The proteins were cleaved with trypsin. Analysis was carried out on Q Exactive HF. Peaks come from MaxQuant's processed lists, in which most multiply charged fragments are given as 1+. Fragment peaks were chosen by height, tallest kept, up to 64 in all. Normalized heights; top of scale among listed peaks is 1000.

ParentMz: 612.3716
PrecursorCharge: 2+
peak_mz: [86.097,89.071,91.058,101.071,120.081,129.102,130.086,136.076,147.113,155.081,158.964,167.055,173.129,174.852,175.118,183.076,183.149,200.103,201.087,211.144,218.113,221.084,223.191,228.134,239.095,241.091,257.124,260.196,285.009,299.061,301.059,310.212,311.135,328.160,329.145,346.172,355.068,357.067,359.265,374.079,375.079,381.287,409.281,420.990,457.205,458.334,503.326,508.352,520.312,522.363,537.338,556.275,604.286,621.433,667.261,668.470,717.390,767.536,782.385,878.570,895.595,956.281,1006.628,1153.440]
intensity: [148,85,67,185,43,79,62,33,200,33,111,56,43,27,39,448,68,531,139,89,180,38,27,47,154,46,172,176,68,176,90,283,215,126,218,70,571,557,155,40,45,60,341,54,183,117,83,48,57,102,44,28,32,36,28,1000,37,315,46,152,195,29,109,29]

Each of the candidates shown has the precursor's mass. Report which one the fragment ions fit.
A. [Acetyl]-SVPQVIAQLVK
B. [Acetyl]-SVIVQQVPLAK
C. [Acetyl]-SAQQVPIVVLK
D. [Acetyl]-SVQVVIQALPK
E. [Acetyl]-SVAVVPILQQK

C - [Acetyl]-SAQQVPIVVLK. Per candidate, the matched b and y ions number 2 for A, 1 for B, 11 for C, 1 for D and 1 for E.

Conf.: 99%
Matched peaks:
86.097 imm. L/I
101.071 imm. Q
129.102 y1-H2O
130.086 y1-NH3
147.113 y1
183.076 b2-H2O
183.149 PI-CO internal
200.103 AQ internal
201.087 b2
211.144 PI internal
228.134 QV internal
257.124 QQ internal
260.196 y2
310.212 VPI internal
311.135 b3-H2O
328.160 AQQ internal
329.145 b3
359.265 y3
409.281 VPIV internal
457.205 b4
458.334 y4
522.363 PIVVL internal
556.275 b5
668.470 y6
767.536 y7
878.570 y8-NH3
895.595 y8
1006.628 y9-NH3